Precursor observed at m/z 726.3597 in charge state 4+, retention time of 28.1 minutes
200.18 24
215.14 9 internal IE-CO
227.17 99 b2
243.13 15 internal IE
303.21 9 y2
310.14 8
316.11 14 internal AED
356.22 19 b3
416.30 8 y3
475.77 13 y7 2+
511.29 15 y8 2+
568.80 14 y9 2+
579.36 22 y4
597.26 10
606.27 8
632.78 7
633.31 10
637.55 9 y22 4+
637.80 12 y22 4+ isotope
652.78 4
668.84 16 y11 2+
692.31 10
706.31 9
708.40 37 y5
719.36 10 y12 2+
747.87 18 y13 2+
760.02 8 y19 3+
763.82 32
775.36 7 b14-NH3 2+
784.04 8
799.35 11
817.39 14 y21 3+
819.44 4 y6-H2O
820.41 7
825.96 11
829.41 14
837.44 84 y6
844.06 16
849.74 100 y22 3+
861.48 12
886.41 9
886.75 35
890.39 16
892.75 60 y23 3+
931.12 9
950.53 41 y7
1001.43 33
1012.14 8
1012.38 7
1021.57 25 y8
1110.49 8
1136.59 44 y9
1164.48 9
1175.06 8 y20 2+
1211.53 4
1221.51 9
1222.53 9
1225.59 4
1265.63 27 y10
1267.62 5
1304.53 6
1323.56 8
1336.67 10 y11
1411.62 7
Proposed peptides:
* LIEPTAYRGEDYGTAEDAIEEYLRK: 99%
PTMs: none; Calculated monoisotopic mass: 2901.4032 Da; Precursor error: +2.2 ppm; Explained intensity: 66%; Bond coverage: 17 of 24; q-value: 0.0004; From protein: Glucokinase (glk, B8GXA8); Location: 34-58; Species: Caulobacter vibrioides

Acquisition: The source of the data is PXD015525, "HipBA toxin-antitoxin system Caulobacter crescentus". Derived from Caulobacter vibrioides NA1000. Cells lysed by pressure disruption, TCA/acetone protein precipitation, Lys-C/trypsin digestion, SCX fractionation, Fe-IMAC phosphopeptide enrichment; nano-LC C18 reversed phase, Q Exactive data-dependent MS/MS, positive mode. Conditions of this sample: strain: NA1000; material: cells; genotype: wild type; time: exponential phase; medium: PYE; extract: SCX fraction, IMAC phosphopeptide enrichment. The protease used was trypsin. Instrument: Q Exactive, HCD.